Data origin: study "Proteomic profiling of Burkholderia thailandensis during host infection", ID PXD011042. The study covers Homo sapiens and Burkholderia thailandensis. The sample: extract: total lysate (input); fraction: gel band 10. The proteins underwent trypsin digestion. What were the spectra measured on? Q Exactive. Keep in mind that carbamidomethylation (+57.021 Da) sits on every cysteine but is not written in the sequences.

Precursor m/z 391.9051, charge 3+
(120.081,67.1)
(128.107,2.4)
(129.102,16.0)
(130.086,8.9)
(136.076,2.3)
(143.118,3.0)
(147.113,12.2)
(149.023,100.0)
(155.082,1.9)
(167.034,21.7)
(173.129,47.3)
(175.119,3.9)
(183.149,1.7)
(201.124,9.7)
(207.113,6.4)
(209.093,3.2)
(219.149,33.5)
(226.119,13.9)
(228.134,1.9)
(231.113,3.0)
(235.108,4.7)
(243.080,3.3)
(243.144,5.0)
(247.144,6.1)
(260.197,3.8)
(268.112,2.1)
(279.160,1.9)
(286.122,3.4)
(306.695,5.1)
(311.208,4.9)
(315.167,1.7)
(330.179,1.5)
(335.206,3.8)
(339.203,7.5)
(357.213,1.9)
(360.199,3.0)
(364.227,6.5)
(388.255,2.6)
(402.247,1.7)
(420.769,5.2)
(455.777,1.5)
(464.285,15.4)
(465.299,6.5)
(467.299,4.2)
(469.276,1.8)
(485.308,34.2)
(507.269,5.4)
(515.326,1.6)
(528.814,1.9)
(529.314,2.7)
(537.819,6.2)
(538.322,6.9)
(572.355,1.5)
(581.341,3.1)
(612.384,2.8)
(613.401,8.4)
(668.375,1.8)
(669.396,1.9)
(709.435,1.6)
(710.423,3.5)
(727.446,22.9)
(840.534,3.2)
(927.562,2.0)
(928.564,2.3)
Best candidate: VFSINKPGALK
Match confidence: firm
Other contenders: none close
PTMs: none
Calculated mass: 1172.6917 Da
Precursor error: +1.5 ppm
Share of listed intensity explained: 64%
Bonds covered: 9 of 10
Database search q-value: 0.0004
Source protein: Uridylate kinase (pyrH, Q2SWZ6)
Species: Burkholderia thailandensis
Observed mass: 1172.693 Da
Residues the ladder does not order: G8-A9
Peak annotations:
mz,ion
120.081,immonium F
129.102,y1-H2O
130.086,y1-NH3
147.113,y1
155.082,internal PG
173.129,internal SI-CO
201.124,internal SI
207.113,internal FS-CO
219.149,a2
226.119,internal PGA
228.134,internal IN
235.108,internal FS
243.144,internal NK
247.144,b2
260.197,y2
315.167,internal SIN
339.203,internal PGAL
364.227,y7 2+
388.255,y4
420.769,y8 2+
464.285,y9 2+
485.308,y5
528.814,y10-H2O 2+
537.819,y10 2+
538.322,y10 2+ iso1
613.401,y6
710.423,y7-NH3
727.446,y7
840.534,y8
927.562,y9
928.564,y9 iso1